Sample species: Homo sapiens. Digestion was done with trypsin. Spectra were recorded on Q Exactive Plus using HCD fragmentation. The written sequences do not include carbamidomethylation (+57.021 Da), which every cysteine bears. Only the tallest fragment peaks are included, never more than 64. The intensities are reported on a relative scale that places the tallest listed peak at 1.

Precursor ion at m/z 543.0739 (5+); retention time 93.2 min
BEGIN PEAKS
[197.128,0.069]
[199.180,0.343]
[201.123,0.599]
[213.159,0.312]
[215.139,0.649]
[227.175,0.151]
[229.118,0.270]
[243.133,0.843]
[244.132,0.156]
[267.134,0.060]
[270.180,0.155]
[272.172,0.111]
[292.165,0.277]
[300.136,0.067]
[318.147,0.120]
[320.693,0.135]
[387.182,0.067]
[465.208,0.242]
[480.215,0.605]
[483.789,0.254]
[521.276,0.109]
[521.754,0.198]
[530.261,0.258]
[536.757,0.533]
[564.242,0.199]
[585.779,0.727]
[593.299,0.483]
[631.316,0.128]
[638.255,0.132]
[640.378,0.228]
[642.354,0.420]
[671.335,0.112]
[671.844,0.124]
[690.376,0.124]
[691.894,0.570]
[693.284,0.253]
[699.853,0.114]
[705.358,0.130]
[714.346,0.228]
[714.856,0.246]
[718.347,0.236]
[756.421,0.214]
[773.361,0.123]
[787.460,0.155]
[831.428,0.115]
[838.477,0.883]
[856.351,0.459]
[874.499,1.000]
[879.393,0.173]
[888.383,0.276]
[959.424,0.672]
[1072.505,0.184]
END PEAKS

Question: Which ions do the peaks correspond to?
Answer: 521.276: y4+; 773.361: y6+ +DH; 387.182: y6++; 888.383: y7+ +D; 959.424: y8+ +A; 480.215: y8++; 1072.505: y9+ +I; 536.757: y9++; 593.299: y10++ +L; 714.856: y13++ +SGV; 292.165: b2+ +YK; 465.208: b8++; 521.754: b9++ +I; 585.779: b10++ +Q; 714.346: b13++ +LSG; 270.180: int(GVL); 638.255: int(PNSSHD)

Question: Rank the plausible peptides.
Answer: YKPNSSHDIQLSGVLIADDHCTIK, 0.99

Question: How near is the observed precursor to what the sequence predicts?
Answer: The m/z calculates to 543.0750, so the error is -2.0 ppm.

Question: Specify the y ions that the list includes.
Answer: y4, y6, y7, y8, y9, y10 and y13.

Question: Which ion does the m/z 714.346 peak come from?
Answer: That's b13++ at m/z 714.346, in other words the first 13 residues (YKPNSSHDIQLSG), charge 2+.

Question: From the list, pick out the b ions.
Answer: b2, b8, b9, b10 and b13.